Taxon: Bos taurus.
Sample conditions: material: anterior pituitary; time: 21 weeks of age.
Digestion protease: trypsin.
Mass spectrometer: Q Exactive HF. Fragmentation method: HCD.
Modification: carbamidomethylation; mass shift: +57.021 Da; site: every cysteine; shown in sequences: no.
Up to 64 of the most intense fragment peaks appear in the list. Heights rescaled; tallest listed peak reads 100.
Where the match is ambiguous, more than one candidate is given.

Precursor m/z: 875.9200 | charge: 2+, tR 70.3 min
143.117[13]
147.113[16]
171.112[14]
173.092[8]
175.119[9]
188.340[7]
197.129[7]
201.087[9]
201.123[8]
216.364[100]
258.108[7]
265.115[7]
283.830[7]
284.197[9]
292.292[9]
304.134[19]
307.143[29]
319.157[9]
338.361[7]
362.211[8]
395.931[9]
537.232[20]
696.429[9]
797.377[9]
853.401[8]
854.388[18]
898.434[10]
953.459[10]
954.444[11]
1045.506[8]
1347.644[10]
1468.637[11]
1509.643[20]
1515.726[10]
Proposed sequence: KIGDEYFTFITECK (confidence 0.99)
Modified residues: only the fixed ones
Formula: C80H119N17O25S
Error: -1.7 ppm
Explained intensity: 28%
Backbone bonds with an ion: 7 of 13
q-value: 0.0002
Measured neutral mass: 1749.825 Da
Order not fixed by the main ion series: K1-I2, G3-Y6, F9-I10, T11-E12
What each peak is:
143.117[13] = none
147.113[16] = y1
171.112[14] = none
173.092[8] = none
175.119[9] = none
188.340[7] = none
197.129[7] = none
201.087[9] = none
201.123[8] = none
216.364[100] = none
258.108[7] = none
265.115[7] = none
283.830[7] = none
284.197[9] = none
292.292[9] = none
304.134[19] = none
307.143[29] = y2
319.157[9] = none
338.361[7] = none
362.211[8] = none
395.931[9] = none
537.232[20] = y4
696.429[9] = none
797.377[9] = y6
853.401[8] = b7
854.388[18] = none
898.434[10] = y7
953.459[10] = none
954.444[11] = b8
1045.506[8] = y8
1347.644[10] = none
1468.637[11] = none
1509.643[20] = y12
1515.726[10] = none